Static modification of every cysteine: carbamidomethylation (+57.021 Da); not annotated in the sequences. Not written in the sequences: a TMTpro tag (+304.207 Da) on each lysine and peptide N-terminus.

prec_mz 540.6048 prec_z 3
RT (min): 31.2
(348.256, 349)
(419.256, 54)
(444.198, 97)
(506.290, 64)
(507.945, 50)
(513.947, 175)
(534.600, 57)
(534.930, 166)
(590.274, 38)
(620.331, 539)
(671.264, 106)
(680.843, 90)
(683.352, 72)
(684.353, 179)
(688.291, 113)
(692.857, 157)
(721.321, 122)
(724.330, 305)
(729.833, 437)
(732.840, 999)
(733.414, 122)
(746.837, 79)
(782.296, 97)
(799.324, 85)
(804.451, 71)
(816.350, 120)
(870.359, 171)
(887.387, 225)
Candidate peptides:
  NSNIAQNY(+79.97)RR (confidence 99%)
Elemental formula: C58[13C]7H108N21[15N]2O23P | Precursor error: +1.5 ppm | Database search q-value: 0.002 | Residues the ladder does not order: N7-R10
Fragment assignments: y4 688.291 | y5 816.350 | y6 887.387 | y6++ 444.198 | b1 419.256 | b2 506.290 | b3 620.331 | b4 733.414 | b5 804.451 | y4-NH3 671.264 | y5-NH3 799.324 | y6-NH3 870.359 | precursor-H3PO4+++ 507.945 | precursor-H2O+++ 534.600 | precursor-NH3+++ 534.930

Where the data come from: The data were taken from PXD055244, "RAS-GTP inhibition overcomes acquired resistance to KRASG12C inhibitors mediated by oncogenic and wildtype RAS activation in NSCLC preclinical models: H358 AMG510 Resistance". Source organism: Homo sapiens. Urea lysis, reduction/alkylation, trypsin digestion, TMTpro labelling; pTyr immunoprecipitation or high-pH reversed-phase fractionation with IMAC phosphopeptide enrichment; nanoLC-MS/MS on a Q Exactive HF-X, top-20 DDA. Experimental condition: strain: NCI-H358; material: cells; mixed: parental and AMG510-resistant cells, untreated or AMG510-treated, 3 replicates each. Proteins were proteolysed with trypsin.